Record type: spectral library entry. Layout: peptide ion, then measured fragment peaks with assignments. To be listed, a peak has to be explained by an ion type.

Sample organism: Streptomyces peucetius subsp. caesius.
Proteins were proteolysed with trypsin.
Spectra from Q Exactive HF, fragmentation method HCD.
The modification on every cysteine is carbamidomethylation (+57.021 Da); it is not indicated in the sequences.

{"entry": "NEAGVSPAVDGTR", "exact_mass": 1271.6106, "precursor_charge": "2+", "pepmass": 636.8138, "masses": [102.056, 112.088, 131.082, 141.066, 159.077, 169.098, 175.119, 216.098, 226.083, 227.067, 244.093, 297.120, 298.104, 315.130, 333.189, 355.123, 372.152, 448.214, 618.317, 715.374, 802.405, 901.473, 958.494, 1029.534], "heights": [19, 8, 7, 9, 9, 10, 48, 46, 27, 9, 84, 8, 16, 37, 71, 13, 27, 8, 10, 61, 100, 17, 63, 42], "annotation": ["immonium E", "immonium R-NH3", "internal-GT-CO", "internal-GT-H2O", "internal-GT", "internal-PA", "y1+", "a2+", "b2-H2O+", "b2-NH3+", "b2+", "b3-H2O+", "b3-NH3+", "b3+", "y3+", "b4-NH3+", "b4+", "y4+", "y6+", "y7+", "y8+", "y9+", "y10+", "y11+"]}
Estimated probability: 99%

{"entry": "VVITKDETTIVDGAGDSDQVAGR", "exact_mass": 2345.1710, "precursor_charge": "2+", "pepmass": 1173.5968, "masses": [171.150, 199.144, 215.139, 230.150, 232.140, 303.178, 312.228, 345.177, 413.277, 458.260, 474.221, 530.305, 638.386, 656.399, 732.363, 785.438, 904.414, 967.457, 975.440, 987.535, 1032.470, 1074.518, 1082.598, 1100.612, 1147.499, 1164.585, 1246.566, 1314.710, 1359.645, 1460.703, 1561.749, 1690.795, 1805.820, 1933.936, 2034.938], "heights": [20, 38, 11, 32, 11, 16, 15, 8, 17, 7, 7, 41, 7, 20, 46, 17, 23, 6, 9, 6, 100, 6, 7, 7, 57, 6, 67, 8, 26, 30, 29, 18, 37, 9, 8], "annotation": ["a2+", "b2+", "internal-IT", "internal-TK", "y2+", "y3+", "b3+", "internal-TKD", "b4+", "internal-ITKD", "internal-TKDE", "y5+", "b6-H2O+", "b6+", "y7+", "b7+", "y9+", "y19++", "y10+", "b9+", "y11+", "y21++", "b10-H2O+", "b10+", "y12+", "p-H2O++", "y13+", "b12+", "y14+", "y15+", "y16+", "y17+", "y18+", "y19+", "y20+"]}
Estimated probability: 99%

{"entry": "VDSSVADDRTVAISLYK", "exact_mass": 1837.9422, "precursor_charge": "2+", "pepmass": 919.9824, "masses": [129.103, 130.087, 136.076, 147.113, 187.108, 201.124, 215.102, 292.165, 310.176, 371.157, 389.166, 423.259, 510.291, 583.334, 623.375, 694.414, 699.849, 812.925, 910.975, 911.455, 1046.476, 1050.634, 1145.547, 1216.578, 1301.675, 1329.672, 1351.722, 1398.702, 1416.700, 1529.786, 1692.859], "heights": [42, 34, 41, 48, 9, 9, 16, 18, 100, 20, 10, 22, 43, 9, 10, 14, 11, 29, 18, 21, 9, 10, 15, 34, 20, 32, 11, 18, 25, 36, 19], "annotation": ["y1-H2O+", "y1-NH3+", "immonium Y", "y1+", "a2+", "internal-TV", "b2+", "y2-H2O+", "y2+", "b4-H2O+", "b4+", "y3+", "y4+", "y10++", "y5+", "y6+", "b14-H2O++", "y15++", "p-H2O++", "p-NH3++", "b10+", "y9+", "b11+", "b12+", "a13+", "b13+", "y12+", "b14-H2O+", "b14+", "b15+", "b16+"]}
Estimated probability: 99%

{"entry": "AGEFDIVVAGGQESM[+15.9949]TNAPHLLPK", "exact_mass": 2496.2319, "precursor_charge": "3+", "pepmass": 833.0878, "masses": [186.088, 187.072, 199.144, 201.124, 213.160, 226.156, 229.118, 235.119, 244.166, 258.106, 263.102, 328.187, 334.139, 357.251, 376.188, 449.167, 461.285, 470.334, 502.193, 520.206, 605.290, 633.291, 704.449, 732.355, 775.483, 889.522, 990.564, 1160.642, 1224.635], "heights": [12, 19, 9, 9, 9, 17, 10, 11, 100, 34, 10, 17, 15, 36, 11, 12, 11, 8, 27, 30, 9, 15, 42, 15, 14, 10, 15, 10, 16], "annotation": ["internal-GQ", "internal-GE", "internal-VV", "internal-DI-CO", "internal-IV", "y2-H2O+", "internal-DI", "internal-PH", "y2+", "b3+", "internal-FD", "internal-DIV", "internal-GEF", "y3+", "internal-FDI", "internal-GEFD", "internal-PHLL", "y4+", "b5-H2O+", "b5+", "a6+", "b6+", "y6+", "b7+", "y7+", "y8+", "y9+", "y11-CH4SO+", "y11+"]}
Estimated probability: 99%

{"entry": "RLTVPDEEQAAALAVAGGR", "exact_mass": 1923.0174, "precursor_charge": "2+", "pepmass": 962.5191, "masses": [157.109, 158.092, 175.119, 272.135, 343.174, 360.201, 442.316, 470.312, 570.291, 605.805, 641.327, 665.362, 682.389, 811.429, 940.492, 953.519, 954.006, 984.562, 1113.600, 1242.646, 1281.645, 1394.738, 1454.721, 1465.765, 1654.833, 1749.925, 1767.936], "heights": [10, 9, 25, 9, 11, 8, 10, 20, 12, 16, 13, 9, 96, 13, 25, 27, 100, 14, 19, 91, 11, 8, 43, 10, 8, 10, 16], "annotation": ["y1-H2O+", "y1-NH3+", "y1+", "y3-NH3+", "y4-NH3+", "y4+", "a4+", "b4+", "b10++", "b11++", "b12++", "b6-NH3+", "b6+", "b7+", "b8+", "p-H2O++", "p-NH3++", "y11+", "y12+", "y13+", "b12+", "b13+", "y15+", "b14+", "y17+", "b18+", "y18+"]}
Estimated probability: 99%